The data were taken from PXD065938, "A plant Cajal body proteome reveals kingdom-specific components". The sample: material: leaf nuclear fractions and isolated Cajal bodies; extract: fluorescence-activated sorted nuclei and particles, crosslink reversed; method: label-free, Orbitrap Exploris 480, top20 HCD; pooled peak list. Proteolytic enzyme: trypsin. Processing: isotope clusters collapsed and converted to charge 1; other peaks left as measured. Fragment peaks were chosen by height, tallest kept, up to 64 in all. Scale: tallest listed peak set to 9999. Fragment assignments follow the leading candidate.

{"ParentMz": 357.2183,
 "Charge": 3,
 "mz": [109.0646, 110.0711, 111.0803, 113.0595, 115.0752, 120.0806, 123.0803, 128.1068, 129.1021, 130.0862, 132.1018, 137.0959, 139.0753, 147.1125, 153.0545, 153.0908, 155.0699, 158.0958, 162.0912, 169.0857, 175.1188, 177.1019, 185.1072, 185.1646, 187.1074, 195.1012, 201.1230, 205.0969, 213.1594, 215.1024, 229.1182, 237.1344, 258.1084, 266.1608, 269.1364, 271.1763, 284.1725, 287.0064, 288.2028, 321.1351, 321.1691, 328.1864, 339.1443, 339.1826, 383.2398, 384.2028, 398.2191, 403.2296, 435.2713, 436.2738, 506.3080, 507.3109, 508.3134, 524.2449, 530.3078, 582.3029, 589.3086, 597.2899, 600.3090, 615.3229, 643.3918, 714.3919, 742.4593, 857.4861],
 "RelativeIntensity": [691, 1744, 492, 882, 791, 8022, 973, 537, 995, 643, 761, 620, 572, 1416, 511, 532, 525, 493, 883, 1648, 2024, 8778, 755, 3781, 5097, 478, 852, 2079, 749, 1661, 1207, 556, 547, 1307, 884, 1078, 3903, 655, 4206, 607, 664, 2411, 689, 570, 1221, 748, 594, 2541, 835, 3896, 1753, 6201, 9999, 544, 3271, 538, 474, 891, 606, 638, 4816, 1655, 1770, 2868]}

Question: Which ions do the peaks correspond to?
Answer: 110.0711 is H immonium | 120.0806 is F immonium | 129.1021 is y1-H2O | 130.0862 is y1-NH3 | 147.1125 is y1 | 185.1646 is a2 | 213.1594 is b2 | 266.1608 is y2-H2O | 284.1725 is y2 | 328.1864 is b3 | 383.2398 is y3 | 384.2028 is internal FVH | 530.3078 is y4 | 643.3918 is y5 | 742.4593 is y6 | 857.4861 is y7

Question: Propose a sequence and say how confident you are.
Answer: VIDVLFVHK
Posterior probability: 0.99
Not ruled out: none close

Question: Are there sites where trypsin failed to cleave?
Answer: No, none.

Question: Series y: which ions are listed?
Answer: y1, y2, y3, y4, y5, y6 and y7.